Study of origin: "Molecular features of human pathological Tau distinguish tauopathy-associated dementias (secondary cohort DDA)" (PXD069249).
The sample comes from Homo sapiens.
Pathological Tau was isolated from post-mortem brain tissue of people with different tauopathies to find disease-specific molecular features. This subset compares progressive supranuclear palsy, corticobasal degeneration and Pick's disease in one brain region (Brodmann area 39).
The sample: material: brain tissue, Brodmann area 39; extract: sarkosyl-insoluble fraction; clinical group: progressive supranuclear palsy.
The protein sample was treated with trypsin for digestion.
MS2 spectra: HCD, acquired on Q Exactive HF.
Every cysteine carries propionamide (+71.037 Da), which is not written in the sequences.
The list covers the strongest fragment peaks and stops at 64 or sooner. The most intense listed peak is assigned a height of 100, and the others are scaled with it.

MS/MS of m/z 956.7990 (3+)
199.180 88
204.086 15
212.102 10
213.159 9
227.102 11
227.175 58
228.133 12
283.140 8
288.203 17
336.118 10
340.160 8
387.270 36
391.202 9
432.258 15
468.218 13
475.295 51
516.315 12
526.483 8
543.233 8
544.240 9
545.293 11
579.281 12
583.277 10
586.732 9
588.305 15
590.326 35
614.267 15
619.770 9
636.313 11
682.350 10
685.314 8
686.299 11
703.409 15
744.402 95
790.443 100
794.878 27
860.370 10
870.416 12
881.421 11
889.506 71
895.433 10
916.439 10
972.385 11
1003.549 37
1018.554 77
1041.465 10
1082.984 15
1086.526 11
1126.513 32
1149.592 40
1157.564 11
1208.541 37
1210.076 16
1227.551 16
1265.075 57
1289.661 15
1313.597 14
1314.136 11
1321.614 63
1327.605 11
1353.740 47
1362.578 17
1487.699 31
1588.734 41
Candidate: LILNYSPRDEEEEMMEVSLDATKR - 0.99
Modified residues: none
Elemental formula: C121H198N32O44S2
Theoretical neutral mass: 2867.3681 Da
Matched intensity: 47%
Bond coverage: 11 of 23
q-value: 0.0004
Neutral mass: 2867.375 Da
Order not shown by the fragments: N4-Y5, S6-E13, A21-R24
Interpreted peaks:
199.180 88 a2
204.086 15 ?
212.102 10 ?
213.159 9 ?
227.102 11 ?
227.175 58 b2
228.133 12 internal-LN
283.140 8 ?
288.203 17 ?
336.118 10 ?
340.160 8 ?
387.270 36 ?
391.202 9 ?
432.258 15 ?
468.218 13 ?
475.295 51 y4
516.315 12 ?
526.483 8 ?
543.233 8 ?
544.240 9 ?
545.293 11 ?
579.281 12 ?
583.277 10 ?
586.732 9 ?
588.305 15 ?
590.326 35 y5
614.267 15 ?
619.770 9 ?
636.313 11 ?
682.350 10 ?
685.314 8 ?
686.299 11 ?
703.409 15 y6
744.402 95 ?
790.443 100 y7
794.878 27 b13 2+
860.370 10 ?
870.416 12 ?
881.421 11 ?
889.506 71 y8
895.433 10 ?
916.439 10 ?
972.385 11 ?
1003.549 37 ?
1018.554 77 y9
1041.465 10 ?
1082.984 15 ?
1086.526 11 ?
1126.513 32 y19 2+
1149.592 40 y10
1157.564 11 ?
1208.541 37 ?
1210.076 16 ?
1227.551 16 ?
1265.075 57 y21 2+
1289.661 15 ?
1313.597 14 ?
1314.136 11 ?
1321.614 63 y22 2+
1327.605 11 ?
1353.740 47 ?
1362.578 17 ?
1487.699 31 ?
1588.734 41 ?